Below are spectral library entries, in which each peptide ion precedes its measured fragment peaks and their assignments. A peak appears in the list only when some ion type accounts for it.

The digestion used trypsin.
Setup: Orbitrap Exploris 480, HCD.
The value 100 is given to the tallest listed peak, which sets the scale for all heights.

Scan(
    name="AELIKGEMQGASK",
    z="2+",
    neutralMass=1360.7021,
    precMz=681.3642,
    peaks=[(129.103,34,"y1-H2O"),(130.087,5,"y1-NH3"),(147.114,10,"y1"),(173.093,11,"a2"),(199.182,7,"int(LI-CO)"),(201.088,50,"b2"),(216.136,4,"y2-H2O"),(227.177,3,"int(LI)"),(234.147,19,"y2"),(242.188,8,"int(IK)"),(286.177,5,"a3"),(305.185,3,"y3"),(314.173,81,"b3"),(362.205,12,"y4"),(399.263,7,"a4"),(427.258,10,"b4"),(459.726,4,"y9-NH3++"),(468.237,24,"y9++"),(473.239,4,"y5-NH3"),(490.269,6,"y5"),(524.779,17,"y10++"),(529.274,3,"b10++"),(581.321,24,"y11++"),(612.373,3,"b6"),(621.305,11,"y6"),(645.841,8,"y12++"),(672.358,11,"precursor-H2O++"),(741.422,5,"b7"),(750.352,7,"y7"),(789.357,6,"y8-H2O"),(807.371,100,"y8"),(917.460,4,"y9-H2O"),(918.447,4,"y9-NH3"),(935.467,84,"y9"),(1048.550,26,"y10"),(1057.547,3,"b10"),(1111.544,6,"b11-NH3"),(1128.573,5,"b11"),(1161.637,8,"y11"),(1215.614,3,"b12")]
)
Match confidence: 99%